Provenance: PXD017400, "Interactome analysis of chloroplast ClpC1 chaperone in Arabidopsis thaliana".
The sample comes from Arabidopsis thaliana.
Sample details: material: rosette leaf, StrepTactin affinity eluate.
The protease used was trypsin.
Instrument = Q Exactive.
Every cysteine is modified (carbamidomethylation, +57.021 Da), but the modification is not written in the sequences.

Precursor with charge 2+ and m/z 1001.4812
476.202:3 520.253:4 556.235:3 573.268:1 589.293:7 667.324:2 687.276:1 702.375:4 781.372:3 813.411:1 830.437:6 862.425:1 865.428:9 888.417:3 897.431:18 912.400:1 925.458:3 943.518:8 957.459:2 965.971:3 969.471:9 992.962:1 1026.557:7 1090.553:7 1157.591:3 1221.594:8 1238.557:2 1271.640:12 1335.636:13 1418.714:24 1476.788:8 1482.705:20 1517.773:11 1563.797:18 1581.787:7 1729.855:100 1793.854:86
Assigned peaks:
589.293  y5+
702.375  y6+ +I
830.437  y7+ +Q
943.518  y8+ +L
1090.553  y9+ +M[+15.9949]
1221.594  y10+ +M
1335.636  y11+ +N
1482.705  y12+ +F
1581.787  y13+ +V
1793.854  y15+ +PD
897.431  y15++
965.971  y16++ +H
520.253  b5+
667.324  b6+ +F
781.372  b7+ +N
912.400  b8+ +M
813.411  y7-NH3+
1026.557  y9-CH4SO+
1157.591  y10-CH4SO+
1271.640  y11-CH4SO+
1418.714  y12-CH4SO+
1517.773  y13-CH4SO+
1729.855  y15-CH4SO+
865.428  y15-CH4SO++
888.417  y15-H2O++
957.459  y16-NH3++
992.962  precursor-NH3++
573.268  internal PDVFN
Assignment: AHPDVFNMM[+15.9949]LQILEDGR (high)
Molecular formula: C86H136N24O27S2; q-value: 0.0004; Residues whose order the peaks leave open: P3-D4, L13-R17